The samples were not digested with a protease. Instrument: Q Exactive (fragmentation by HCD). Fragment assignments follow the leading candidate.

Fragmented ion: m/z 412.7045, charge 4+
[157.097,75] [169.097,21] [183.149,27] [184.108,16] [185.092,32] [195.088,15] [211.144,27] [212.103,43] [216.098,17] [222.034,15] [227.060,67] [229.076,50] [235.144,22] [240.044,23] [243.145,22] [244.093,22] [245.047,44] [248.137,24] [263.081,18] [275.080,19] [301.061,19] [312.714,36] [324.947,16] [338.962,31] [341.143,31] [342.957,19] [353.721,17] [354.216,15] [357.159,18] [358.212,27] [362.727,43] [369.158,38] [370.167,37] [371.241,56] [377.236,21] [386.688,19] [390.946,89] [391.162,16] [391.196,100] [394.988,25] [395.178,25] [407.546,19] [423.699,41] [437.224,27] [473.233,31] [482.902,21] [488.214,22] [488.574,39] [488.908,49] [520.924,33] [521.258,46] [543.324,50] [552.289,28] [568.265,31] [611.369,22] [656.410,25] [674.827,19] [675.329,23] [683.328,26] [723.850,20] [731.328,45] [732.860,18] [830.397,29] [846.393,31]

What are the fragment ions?
y4	358.212
y5++ +H	248.137
y6 +G	552.289
y7 +M	683.328
y8 +Y	846.393
y8++	423.699
y9++ +V	473.233
y11+++ +FK	407.546
y13+++ +NE	488.574
y14+++ +P	520.924
y14++++	390.946
b2 +SP	185.092
y13-NH3++	723.850
b10-H2O++	568.265
a2	157.097
GGK internal	243.145
PNE internal	341.143
NEF internal	391.162
PNEF internal	488.214
y14++++ M+1	391.196
y13+++ M+1	488.908
y14+++ M+1	521.258

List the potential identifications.
1. SPNEFKVYMGHGGKP, 99%